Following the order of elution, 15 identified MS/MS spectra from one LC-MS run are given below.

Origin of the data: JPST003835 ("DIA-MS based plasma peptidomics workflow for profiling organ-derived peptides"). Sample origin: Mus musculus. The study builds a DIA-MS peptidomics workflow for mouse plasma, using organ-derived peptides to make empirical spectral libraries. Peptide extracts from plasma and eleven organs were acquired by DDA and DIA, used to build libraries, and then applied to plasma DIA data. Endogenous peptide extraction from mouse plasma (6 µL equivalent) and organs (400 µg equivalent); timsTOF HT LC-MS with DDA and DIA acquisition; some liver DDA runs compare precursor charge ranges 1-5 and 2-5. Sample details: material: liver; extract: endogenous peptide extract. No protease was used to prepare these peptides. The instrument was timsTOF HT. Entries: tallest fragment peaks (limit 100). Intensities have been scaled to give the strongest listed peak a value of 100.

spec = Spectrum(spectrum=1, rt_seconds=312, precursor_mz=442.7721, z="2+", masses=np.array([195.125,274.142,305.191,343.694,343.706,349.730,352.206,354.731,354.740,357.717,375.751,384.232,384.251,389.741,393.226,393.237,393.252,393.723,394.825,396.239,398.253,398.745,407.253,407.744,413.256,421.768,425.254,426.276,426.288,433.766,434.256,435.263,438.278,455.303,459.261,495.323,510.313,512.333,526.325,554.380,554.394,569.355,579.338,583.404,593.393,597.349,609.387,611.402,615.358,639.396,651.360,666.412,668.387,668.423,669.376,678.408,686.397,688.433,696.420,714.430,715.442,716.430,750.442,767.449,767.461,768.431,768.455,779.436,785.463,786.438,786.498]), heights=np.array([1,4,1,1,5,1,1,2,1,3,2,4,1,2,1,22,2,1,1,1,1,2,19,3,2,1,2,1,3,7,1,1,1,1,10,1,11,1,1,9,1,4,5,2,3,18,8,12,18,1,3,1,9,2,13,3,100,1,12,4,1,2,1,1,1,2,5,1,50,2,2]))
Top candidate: VVARKGPSA (prob. 99%)
Fragment matches: y3 = 274.142; y7^2+ = 343.706; b7^2+ = 354.731; y8-H2O^2+ = 384.232; b8-NH3^2+ = 389.741; y8^2+ = 393.237; b8^2+ = 398.253; b4 = 426.288; precursor-H2O^2+ = 433.766; precursor-NH3^2+ = 434.256; y5 = 459.261; b5 = 554.380; a6 = 583.404; b6-H2O = 593.393; y6-H2O = 597.349; b6 = 611.402; y6 = 615.358; y7-H2O = 668.387; y7-NH3 = 669.376; y7 = 686.397; y8-H2O = 767.449; y8-NH3 = 768.431; y8 = 785.463

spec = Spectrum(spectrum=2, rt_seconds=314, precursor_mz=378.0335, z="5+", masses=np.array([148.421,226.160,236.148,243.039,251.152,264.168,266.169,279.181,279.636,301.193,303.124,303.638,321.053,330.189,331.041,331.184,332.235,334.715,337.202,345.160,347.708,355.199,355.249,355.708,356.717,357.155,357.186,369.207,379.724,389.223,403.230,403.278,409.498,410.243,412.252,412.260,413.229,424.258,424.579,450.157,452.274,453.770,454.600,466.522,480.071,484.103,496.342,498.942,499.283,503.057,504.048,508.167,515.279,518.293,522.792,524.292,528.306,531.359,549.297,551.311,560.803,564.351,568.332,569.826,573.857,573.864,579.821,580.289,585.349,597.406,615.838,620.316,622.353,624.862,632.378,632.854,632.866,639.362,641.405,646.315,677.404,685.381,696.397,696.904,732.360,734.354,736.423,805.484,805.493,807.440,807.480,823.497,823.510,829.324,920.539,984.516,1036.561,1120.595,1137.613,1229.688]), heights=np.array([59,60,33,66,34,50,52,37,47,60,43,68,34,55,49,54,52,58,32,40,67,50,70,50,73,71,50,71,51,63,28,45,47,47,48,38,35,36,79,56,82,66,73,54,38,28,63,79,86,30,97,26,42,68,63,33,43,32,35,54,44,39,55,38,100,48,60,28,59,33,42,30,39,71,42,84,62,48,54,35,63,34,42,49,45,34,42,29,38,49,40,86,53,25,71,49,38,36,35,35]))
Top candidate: AVLLPKKTETHHKAKGK (prob. 90%)
Fragment matches: y3 = 332.235; y6^2+ = 334.715; y8^2+ = 453.770; y9^2+ = 518.293; y5 = 531.359; y11^2+ = 632.854; y12^2+ = 696.904; y13-H2O^2+ = 736.423; y7 = 805.484

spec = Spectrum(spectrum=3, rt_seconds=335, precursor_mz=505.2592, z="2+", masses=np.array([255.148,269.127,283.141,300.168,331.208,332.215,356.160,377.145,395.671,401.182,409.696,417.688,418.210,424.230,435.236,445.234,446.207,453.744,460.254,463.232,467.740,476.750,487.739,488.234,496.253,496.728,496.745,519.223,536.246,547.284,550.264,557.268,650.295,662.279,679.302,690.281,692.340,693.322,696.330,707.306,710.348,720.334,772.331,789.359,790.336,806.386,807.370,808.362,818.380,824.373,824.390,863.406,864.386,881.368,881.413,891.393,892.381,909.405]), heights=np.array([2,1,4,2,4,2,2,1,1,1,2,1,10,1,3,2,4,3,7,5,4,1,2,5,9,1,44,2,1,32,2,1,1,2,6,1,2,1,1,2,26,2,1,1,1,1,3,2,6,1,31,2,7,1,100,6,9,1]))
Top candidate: KGNYSERVG (prob. 99%)
Fragment matches: b3-NH3 = 283.141; b3 = 300.168; y3 = 331.208; b7-NH3^2+ = 409.696; b7^2+ = 418.210; a4 = 435.236; b4-NH3 = 446.207; y4 = 460.254; b4 = 463.232; b8^2+ = 467.740; precursor-H2O^2+ = 496.253; precursor-NH3^2+ = 496.745; internal-YSER = 536.246; y5 = 547.284; b5 = 550.264; b6-NH3 = 662.279; b6 = 679.302; y6-H2O = 692.340; y6-NH3 = 693.322; y6 = 710.348; y7-H2O = 806.386; y7-NH3 = 807.370; b7-NH3 = 818.380; y7 = 824.390; y8-H2O = 863.406; y8-NH3 = 864.386; y8 = 881.413

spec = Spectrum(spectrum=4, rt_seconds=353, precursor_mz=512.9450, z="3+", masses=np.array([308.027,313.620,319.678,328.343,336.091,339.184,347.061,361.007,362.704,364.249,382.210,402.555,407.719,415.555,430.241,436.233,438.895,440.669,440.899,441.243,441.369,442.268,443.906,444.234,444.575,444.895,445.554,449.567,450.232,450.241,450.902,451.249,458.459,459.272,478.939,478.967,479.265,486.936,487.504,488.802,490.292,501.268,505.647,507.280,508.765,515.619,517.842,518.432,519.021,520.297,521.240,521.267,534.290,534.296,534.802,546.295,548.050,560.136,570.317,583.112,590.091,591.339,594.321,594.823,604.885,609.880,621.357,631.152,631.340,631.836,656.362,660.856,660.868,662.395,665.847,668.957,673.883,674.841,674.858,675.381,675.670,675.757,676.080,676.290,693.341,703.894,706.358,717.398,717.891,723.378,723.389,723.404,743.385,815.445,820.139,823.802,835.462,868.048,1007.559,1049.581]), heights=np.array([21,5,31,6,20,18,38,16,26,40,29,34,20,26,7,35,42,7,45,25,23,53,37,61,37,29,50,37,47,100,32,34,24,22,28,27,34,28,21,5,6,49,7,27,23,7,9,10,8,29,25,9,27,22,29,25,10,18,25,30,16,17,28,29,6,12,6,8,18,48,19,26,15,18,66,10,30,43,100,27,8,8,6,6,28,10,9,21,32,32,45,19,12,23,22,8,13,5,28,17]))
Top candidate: SHRKFSAPRHGSLG (prob. 90%)
Fragment matches: b5-H2O^2+ = 319.678; b7^2+ = 407.719; b9^2+ = 534.296; b9^2+ isotope = 534.802; b11^2+ = 631.340; b5 = 656.362; b12-H2O^2+ = 665.847; b12^2+ = 674.858; y7-NH3 = 706.358; y7 = 723.389; b9-H2O = 1049.581

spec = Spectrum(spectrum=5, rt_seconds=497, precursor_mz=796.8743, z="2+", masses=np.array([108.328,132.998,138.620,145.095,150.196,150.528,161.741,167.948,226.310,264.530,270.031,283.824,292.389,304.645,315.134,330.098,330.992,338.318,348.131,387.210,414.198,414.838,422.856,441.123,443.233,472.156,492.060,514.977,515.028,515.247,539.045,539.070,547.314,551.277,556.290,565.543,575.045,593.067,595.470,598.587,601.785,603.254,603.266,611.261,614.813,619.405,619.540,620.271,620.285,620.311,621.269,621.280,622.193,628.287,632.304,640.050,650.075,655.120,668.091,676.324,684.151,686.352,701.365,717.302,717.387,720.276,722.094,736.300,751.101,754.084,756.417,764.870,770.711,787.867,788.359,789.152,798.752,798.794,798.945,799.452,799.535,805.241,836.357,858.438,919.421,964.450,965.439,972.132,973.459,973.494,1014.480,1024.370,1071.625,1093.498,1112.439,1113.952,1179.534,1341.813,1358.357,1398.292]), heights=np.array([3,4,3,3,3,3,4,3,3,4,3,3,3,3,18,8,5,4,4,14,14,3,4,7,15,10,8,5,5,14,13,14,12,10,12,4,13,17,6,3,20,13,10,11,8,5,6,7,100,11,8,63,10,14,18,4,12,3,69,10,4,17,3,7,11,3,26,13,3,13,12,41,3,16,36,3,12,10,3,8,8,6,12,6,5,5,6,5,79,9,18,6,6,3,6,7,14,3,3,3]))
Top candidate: [+42.0106]-ASNVTNKTDPRSM[+15.9949]N (prob. 99%)
Fragment matches: b3 = 315.134; b4 = 414.198; b5 = 515.247; y5-NH3 = 603.254; y5 = 620.285; y6-H2O = 717.302; precursor-CH4SO^2+ = 764.870; precursor-H2O^2+ = 787.867; precursor-NH3^2+ = 788.359; y7 = 836.357; b8 = 858.438; y8 = 964.450; b9 = 973.459; y10 = 1179.534

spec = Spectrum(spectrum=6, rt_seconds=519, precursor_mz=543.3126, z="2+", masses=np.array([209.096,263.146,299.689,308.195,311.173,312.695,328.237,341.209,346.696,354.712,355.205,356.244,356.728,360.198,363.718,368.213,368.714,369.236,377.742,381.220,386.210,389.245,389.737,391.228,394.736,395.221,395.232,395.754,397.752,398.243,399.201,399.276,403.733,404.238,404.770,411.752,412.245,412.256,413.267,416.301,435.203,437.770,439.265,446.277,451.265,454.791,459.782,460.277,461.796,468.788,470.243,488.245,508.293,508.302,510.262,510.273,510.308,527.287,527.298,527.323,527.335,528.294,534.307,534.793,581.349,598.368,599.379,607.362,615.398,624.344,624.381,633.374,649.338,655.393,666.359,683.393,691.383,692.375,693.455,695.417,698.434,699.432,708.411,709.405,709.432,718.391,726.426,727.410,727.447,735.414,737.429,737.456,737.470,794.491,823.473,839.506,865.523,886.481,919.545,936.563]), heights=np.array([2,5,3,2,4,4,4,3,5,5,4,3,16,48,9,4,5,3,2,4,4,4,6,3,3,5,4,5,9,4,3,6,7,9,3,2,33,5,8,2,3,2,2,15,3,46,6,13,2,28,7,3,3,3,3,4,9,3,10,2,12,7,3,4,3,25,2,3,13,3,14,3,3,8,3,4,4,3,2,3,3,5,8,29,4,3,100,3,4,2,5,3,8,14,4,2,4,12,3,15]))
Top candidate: AKKAQAQPIM (prob. 99%)
Fragment matches: y2 = 263.146; b6^2+ = 299.689; b3 = 328.237; b7-H2O^2+ = 354.712; b7-NH3^2+ = 355.205; y3 = 360.198; b7^2+ = 363.718; internal-AQAQ = 399.201; b4 = 399.276; b8-NH3^2+ = 403.733; b8^2+ = 412.245; b9-H2O^2+ = 459.782; b9-NH3^2+ = 460.277; b9^2+ = 468.788; y4-H2O = 470.243; y4 = 488.245; b5-NH3 = 510.308; b5 = 527.335; precursor-H2O^2+ = 534.307; precursor-NH3^2+ = 534.793; b6-NH3 = 581.349; b6 = 598.368; a7 = 698.434; b7-H2O = 708.411; b7-NH3 = 709.405; b7 = 726.426; b8 = 823.473; y8 = 886.481; b9-NH3 = 919.545; b9 = 936.563

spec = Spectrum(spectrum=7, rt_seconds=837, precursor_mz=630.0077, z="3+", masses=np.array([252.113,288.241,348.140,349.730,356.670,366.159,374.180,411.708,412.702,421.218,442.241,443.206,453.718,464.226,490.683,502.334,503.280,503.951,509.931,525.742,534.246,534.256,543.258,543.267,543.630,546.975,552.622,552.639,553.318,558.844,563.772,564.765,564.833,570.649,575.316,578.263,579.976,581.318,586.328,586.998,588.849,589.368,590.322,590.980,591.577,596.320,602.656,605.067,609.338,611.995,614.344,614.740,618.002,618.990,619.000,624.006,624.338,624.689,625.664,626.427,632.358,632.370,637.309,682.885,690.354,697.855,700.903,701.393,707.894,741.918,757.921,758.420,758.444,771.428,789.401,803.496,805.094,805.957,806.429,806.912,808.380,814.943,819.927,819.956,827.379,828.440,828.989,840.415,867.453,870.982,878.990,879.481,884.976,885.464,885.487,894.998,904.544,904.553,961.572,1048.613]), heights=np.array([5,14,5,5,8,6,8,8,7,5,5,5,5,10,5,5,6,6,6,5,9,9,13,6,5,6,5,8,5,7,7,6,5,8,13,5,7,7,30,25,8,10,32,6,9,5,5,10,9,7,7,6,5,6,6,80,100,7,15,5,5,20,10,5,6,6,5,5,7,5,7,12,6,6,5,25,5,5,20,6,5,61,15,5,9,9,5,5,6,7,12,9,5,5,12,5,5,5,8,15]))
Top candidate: MKNNHSKSGTSTLRLLT (prob. 99%)
Fragment matches: y6-H2O^2+ = 349.730; b6^2+ = 356.670; b3 = 374.180; b7-H2O^2+ = 411.708; b8^2+ = 464.226; y4 = 502.334; b10-H2O^2+ = 534.256; b10^2+ = 543.258; y15^3+ = 543.630; b11-NH3^2+ = 578.263; y16^3+ = 586.328; y11^2+ = 588.849; precursor-H2O^3+ = 624.006; precursor-NH3^3+ = 624.338; y12^2+ = 632.370; b12^2+ = 637.309; y13^2+ = 700.903; y14^2+ = 757.921; y14^2+ isotope = 758.420; y7 = 803.496; y15-NH3^2+ = 806.429; y15^2+ = 814.943; b15-NH3^2+ = 819.927; b15^2+ = 828.440; b7 = 840.415; y16^2+ = 878.990; b16^2+ = 884.976; y8 = 904.544; y9 = 961.572; y10 = 1048.613

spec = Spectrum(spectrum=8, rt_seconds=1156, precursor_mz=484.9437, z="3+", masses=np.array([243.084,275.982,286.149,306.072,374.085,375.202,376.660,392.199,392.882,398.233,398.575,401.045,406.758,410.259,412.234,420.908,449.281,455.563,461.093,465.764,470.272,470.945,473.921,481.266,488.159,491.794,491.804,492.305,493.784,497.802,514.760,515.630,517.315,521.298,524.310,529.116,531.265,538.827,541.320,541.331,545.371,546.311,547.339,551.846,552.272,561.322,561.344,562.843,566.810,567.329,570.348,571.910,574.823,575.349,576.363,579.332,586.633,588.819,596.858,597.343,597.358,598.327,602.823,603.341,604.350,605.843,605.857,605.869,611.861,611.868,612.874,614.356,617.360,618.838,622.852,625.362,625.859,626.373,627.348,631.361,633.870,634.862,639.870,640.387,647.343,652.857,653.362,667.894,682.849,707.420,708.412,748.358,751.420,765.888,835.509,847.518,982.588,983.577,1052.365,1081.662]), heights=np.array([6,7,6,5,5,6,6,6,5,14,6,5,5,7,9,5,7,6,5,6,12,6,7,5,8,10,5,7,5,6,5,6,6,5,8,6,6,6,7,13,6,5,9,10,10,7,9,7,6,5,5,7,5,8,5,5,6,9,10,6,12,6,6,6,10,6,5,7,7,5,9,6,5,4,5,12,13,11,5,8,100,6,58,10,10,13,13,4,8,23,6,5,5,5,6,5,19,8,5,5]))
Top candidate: WGQVFKYRKLQ (prob. 99%)
Fragment matches: internal-QVF = 375.202; y7^2+ = 491.794; y8^2+ = 541.331; internal-KYRK = 576.363; b9-NH3^2+ = 588.819; b9^2+ = 597.343; y10-NH3^2+ = 625.362; y10-NH3^2+ isotope = 625.859; y10^2+ = 633.870; y5 = 707.420; y6 = 835.509; y7 = 982.588; y8 = 1081.662

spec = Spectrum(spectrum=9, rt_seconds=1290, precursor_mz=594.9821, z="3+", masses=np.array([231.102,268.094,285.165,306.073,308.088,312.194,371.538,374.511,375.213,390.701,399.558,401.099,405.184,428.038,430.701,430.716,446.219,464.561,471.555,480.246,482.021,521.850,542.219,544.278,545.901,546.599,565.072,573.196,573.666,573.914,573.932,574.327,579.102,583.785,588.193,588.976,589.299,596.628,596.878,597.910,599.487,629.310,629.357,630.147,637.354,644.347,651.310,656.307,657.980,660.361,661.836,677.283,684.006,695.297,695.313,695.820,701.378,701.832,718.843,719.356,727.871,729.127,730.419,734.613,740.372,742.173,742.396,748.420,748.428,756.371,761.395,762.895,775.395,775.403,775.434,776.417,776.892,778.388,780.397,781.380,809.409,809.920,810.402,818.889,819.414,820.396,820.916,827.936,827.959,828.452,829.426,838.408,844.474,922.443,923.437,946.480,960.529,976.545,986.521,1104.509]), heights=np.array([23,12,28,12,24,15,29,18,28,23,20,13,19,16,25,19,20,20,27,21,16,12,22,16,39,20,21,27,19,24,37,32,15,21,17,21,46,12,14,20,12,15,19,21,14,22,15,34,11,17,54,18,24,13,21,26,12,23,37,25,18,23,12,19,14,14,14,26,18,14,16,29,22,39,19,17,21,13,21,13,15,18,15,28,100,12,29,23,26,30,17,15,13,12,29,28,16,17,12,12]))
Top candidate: SGYRGSSLNIMRNLSK (prob. 99%)
Fragment matches: b4-H2O = 446.219; b11^2+ = 583.785; precursor-H2O^3+ = 588.976; precursor-NH3^3+ = 589.299; y12^2+ = 660.361; b12^2+ = 661.836; b7 = 695.313; y6 = 748.420; b14^2+ = 775.395; b15-H2O^2+ = 809.920; b15-NH3^2+ = 810.402; y7-NH3 = 844.474; b9 = 922.443

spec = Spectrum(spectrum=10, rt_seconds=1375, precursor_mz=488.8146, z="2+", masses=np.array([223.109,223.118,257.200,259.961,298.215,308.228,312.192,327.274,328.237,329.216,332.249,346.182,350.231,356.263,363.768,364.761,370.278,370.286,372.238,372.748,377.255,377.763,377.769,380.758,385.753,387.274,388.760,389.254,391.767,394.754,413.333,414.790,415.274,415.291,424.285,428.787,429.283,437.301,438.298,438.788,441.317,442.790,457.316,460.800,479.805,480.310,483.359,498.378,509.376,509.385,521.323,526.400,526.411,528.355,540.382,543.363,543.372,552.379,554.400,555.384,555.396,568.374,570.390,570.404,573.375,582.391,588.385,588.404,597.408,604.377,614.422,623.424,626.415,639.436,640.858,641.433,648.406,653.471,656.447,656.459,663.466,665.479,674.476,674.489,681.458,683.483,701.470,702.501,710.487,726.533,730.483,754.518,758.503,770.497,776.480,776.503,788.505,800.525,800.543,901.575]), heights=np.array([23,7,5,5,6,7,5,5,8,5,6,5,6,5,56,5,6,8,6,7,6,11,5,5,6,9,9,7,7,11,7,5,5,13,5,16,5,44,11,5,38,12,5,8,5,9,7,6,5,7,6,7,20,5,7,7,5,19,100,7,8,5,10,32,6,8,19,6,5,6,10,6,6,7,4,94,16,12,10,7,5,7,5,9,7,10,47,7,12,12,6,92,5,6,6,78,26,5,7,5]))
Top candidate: TVKKIAIFG (prob. 99%)
Fragment matches: y2 = 223.109; internal-IAI = 298.215; b3-NH3 = 312.192; b3 = 329.216; internal-VKK = 356.263; b7^2+ = 377.763; y7^2+ = 388.760; y8^2+ = 438.298; internal-KKIA = 441.317; b8-NH3^2+ = 442.790; b4 = 457.316; precursor-H2O^2+ = 479.805; b5-H2O = 552.379; b5 = 570.404; b6-H2O = 623.424; b6 = 641.433; y6 = 648.406; b7 = 754.518; y7 = 776.503; b8 = 901.575

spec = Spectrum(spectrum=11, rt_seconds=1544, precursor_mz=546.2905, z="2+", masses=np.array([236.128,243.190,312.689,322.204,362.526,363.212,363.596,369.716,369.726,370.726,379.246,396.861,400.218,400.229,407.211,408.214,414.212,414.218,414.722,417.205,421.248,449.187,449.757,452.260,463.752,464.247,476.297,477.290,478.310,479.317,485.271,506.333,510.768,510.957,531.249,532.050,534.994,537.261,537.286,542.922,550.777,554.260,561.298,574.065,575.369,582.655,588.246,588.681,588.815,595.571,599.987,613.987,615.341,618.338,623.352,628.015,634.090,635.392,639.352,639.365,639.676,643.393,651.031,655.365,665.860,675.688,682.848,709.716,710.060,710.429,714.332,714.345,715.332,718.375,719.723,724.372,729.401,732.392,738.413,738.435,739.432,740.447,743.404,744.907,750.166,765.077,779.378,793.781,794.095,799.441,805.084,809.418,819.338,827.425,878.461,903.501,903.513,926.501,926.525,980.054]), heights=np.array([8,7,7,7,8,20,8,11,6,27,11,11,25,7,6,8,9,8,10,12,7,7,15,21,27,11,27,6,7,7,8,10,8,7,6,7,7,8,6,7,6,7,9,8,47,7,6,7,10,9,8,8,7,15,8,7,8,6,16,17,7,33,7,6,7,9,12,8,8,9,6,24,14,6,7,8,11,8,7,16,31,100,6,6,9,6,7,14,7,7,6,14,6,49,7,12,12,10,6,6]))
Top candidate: GMYPHKLVF (prob. 99%)
Fragment matches: y5^2+ = 322.204; y6^2+ = 370.726; internal-HKL = 379.246; b7^2+ = 414.218; b4 = 449.187; y7^2+ = 452.260; b8^2+ = 463.752; internal-PHKL = 476.297; y4 = 506.333; precursor-H2O^2+ = 537.286; internal-PHKLV = 575.369; y5 = 643.393; b6 = 714.345; y6 = 740.447; b7-H2O = 809.418; b7 = 827.425; y7 = 903.513; b8 = 926.501

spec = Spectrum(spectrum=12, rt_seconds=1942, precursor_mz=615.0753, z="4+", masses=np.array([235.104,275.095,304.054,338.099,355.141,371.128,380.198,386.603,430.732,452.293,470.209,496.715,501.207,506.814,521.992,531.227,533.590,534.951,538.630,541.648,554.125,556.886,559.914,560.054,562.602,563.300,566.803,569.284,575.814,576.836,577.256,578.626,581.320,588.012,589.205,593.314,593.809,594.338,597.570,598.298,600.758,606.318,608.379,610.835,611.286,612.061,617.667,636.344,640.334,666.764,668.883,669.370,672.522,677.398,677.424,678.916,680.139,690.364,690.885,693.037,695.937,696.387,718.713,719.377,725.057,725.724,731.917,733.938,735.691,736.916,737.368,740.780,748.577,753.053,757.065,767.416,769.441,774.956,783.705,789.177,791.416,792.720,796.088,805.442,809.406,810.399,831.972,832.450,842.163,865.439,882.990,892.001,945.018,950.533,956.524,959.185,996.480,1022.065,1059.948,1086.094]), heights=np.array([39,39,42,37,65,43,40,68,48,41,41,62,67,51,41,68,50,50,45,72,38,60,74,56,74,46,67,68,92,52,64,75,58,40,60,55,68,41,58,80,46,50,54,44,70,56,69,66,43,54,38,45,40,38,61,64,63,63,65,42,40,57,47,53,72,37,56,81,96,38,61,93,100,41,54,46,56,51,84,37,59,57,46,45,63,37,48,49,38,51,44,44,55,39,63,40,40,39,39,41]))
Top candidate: ASQQDFENALNQVKLLKKDPGN (prob. 90%)
Fragment matches: y9^2+ = 506.814; y16^3+ = 594.338; y12-NH3^2+ = 668.883; y12^2+ = 677.398; y13^2+ = 733.938; y21^3+ = 796.088; y18^2+ = 1022.065; b19^2+ = 1086.094

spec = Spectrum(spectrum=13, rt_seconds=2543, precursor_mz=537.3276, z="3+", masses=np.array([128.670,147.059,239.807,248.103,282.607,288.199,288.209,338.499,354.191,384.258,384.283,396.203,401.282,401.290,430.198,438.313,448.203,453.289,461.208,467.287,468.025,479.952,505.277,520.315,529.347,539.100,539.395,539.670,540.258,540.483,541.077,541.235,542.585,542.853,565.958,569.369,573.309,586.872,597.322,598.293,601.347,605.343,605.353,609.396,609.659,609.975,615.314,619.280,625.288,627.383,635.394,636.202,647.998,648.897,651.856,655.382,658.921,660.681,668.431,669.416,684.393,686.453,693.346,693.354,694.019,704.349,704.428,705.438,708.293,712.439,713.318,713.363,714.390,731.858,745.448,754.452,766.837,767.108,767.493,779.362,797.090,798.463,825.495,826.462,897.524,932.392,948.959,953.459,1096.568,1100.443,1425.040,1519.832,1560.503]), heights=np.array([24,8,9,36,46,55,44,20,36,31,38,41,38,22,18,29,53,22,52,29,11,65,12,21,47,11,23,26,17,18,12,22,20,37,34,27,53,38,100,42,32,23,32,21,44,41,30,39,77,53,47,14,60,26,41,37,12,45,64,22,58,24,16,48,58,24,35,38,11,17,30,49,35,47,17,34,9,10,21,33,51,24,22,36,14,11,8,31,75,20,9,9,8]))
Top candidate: [+42.0106]-AARPAFGIVRQLLR (prob. 90%)
Fragment matches: y2 = 288.199; y3-NH3 = 384.258; y3 = 401.290; y4 = 529.347; y10^2+ = 586.872; b11^2+ = 605.343; y11^2+ = 635.394; y5-NH3 = 668.431; b7 = 713.363; y6-NH3 = 767.493; a8 = 798.463; b8 = 826.462

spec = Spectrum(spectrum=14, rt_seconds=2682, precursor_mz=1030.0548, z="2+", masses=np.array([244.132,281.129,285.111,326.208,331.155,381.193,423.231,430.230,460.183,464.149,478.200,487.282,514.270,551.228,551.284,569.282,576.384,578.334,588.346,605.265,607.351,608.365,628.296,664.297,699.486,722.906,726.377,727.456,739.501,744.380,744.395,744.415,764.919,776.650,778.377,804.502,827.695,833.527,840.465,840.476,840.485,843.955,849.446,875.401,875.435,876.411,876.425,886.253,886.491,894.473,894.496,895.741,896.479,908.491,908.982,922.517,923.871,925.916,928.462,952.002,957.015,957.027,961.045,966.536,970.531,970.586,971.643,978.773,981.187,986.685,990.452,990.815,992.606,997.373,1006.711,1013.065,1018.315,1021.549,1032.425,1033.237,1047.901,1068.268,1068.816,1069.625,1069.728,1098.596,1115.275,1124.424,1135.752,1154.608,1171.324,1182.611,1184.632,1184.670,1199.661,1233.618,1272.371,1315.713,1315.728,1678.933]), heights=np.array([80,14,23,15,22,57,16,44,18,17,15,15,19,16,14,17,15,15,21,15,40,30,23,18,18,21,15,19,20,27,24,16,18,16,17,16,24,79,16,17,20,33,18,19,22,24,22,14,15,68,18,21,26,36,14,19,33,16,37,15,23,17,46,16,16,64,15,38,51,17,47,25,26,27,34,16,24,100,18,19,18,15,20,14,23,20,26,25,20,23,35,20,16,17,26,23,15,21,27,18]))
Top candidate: TGLTGTNVMDVHLLILHPQ (prob. 99%)
Fragment matches: y2 = 244.132; y3 = 381.193; b5 = 430.230; internal-NVMD = 460.183; y5 = 607.351; b7-NH3 = 628.296; b8-H2O = 726.377; b8 = 744.395; y13^2+ = 764.919; y7 = 833.527; y15^2+ = 843.955; b9 = 875.435; y16^2+ = 894.473; b17^2+ = 908.491; b18^2+ = 957.015; y18-H2O^2+ = 970.531; y8 = 970.586; b10 = 990.452; precursor-NH3^2+ = 1021.549; y10 = 1184.670; y11 = 1315.713; b16 = 1678.933

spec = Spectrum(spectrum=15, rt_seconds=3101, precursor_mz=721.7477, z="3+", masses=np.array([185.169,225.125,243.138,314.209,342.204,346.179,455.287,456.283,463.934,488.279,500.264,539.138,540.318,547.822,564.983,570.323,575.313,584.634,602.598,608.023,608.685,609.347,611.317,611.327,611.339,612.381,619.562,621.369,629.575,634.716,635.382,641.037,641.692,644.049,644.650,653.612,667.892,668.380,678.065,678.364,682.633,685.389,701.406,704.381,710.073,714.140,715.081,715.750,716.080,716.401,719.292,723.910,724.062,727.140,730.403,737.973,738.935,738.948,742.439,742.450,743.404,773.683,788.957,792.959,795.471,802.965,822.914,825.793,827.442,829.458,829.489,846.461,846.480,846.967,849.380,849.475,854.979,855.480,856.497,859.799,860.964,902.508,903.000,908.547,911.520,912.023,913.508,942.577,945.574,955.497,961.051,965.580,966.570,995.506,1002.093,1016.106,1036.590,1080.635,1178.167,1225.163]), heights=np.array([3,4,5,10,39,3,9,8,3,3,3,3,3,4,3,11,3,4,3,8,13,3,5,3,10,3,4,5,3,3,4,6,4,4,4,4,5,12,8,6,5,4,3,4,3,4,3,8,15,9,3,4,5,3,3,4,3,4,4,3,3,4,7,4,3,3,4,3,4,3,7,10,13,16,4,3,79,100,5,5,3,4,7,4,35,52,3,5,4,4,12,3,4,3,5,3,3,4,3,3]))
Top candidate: [+42.0106]-SLVIPEKFQHILRVLNTN (prob. 99%)
Fragment matches: b2-H2O = 225.125; b2 = 243.138; a3 = 314.209; b3 = 342.204; b4 = 455.287; y9^2+ = 540.318; b10^2+ = 611.339; y16^3+ = 641.037; precursor-H2O^3+ = 715.750; precursor-NH3^3+ = 716.080; y6 = 716.401; y7 = 829.489; y14-NH3^2+ = 846.461; y14-NH3^2+ isotope = 846.967; y14^2+ = 854.979; y14^2+ isotope = 855.480; y15-H2O^2+ = 902.508; y15-NH3^2+ = 903.000; b15^2+ = 908.547; y15^2+ = 911.520; y15^2+ isotope = 912.023; y8 = 942.577; y16^2+ = 961.051; b16^2+ = 965.580; b17^2+ = 1016.106